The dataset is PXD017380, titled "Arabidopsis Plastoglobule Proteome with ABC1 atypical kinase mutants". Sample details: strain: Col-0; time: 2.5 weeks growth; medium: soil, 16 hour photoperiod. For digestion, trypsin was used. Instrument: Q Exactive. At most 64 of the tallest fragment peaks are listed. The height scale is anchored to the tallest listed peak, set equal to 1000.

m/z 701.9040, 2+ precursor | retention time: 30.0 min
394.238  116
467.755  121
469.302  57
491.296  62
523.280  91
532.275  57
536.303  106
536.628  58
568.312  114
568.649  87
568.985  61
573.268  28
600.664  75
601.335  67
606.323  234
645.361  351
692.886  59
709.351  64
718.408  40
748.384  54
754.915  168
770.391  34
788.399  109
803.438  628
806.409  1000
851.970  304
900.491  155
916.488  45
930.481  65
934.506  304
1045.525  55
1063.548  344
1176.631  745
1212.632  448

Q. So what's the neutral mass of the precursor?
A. Applying (m/z − 1.00728) × 2 yields 1401.793 Da.

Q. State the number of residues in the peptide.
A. 12 residues.

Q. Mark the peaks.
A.
467.755  y8^2+
469.302  b4
491.296  b8^2+
523.280  y5
532.275  y9^2+
573.268  int. PWTST
645.361  y11^2+
709.351  y6
788.399  y7-18
806.409  y7
916.488  y8-18
934.506  y8
1045.525  y9-18
1063.548  y9
1176.631  y10

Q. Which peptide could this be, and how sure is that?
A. ILLEKPWTSTSK (99%)

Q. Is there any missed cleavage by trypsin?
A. No, none.